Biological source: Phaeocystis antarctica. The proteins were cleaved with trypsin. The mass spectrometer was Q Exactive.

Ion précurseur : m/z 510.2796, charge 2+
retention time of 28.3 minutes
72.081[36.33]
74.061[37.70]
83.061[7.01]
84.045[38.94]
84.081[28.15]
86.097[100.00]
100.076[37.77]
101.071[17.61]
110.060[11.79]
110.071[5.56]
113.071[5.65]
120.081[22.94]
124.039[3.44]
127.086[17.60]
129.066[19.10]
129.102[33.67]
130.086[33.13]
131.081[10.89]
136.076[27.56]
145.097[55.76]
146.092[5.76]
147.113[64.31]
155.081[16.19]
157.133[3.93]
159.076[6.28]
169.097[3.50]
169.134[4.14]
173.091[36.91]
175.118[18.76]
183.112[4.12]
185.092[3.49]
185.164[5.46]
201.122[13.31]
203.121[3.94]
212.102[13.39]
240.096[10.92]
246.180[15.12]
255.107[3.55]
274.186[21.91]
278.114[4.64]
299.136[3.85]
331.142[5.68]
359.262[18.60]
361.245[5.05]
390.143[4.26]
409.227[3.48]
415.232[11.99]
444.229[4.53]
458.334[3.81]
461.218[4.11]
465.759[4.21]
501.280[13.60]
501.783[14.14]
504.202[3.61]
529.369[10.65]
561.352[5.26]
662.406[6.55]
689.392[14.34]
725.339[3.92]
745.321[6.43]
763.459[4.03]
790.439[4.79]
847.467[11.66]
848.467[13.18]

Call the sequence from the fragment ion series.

The precursor ion (m/z 510.2796, charge 2+) has a neutral mass of 1018.545 Da.

y-ion ladder, read starting at the C-terminus, from H2O plus a proton (19.018):
y1 147.113: +128.095 = K
y2 246.180: +99.067 = V
y3 359.262: +113.082 = L/I
y4 458.334: +99.072 = V
y5 529.369: +71.035 = A
y6 689.392: +160.023 = C(+57.02)
y7 790.439: +101.047 = T
y8 847.467: +57.028 = G
From the last y ion to the intact peptide (MH+): 172.08 = a gap that could be A + T

Putting the steps together: <gap 172.08>GTC[+57.0215]AVLVK. This is not a full sequence. Leu and Ile weigh the same, so both are written L.

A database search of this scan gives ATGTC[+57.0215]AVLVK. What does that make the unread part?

172.08: AT, 172.085 by calculation
Total: 1018.548 Da calculated, 1018.545 Da from the precursor.

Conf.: 99%
Marked peaks: y(1) (147.113), y(2) (246.180), y(3) (359.262), y(4) (458.334), y(5) (529.369), y(6) (689.392), y(7) (790.439), y(8) (847.467), b(2) (173.091), y(1)-H2O (129.102), y(1)-NH3 (130.086), y(8)-H2O++ (415.232), y(9)-H2O++ (465.759), b(2)-H2O (155.081), b(3)-H2O (212.102), a(2) (145.097), parent-H2O++ (501.280), internal TG-CO (131.081), internal TG (159.076), internal C[+57.0215]AV (331.142), internal GTC[+57.0215]A (390.143), internal C[+57.0215]AVL (444.229), imm(V) (72.081), imm(T) (74.061), imm(K-NH3) (84.081), imm(L/I) (86.097), parent-H2O++ isotope (501.783)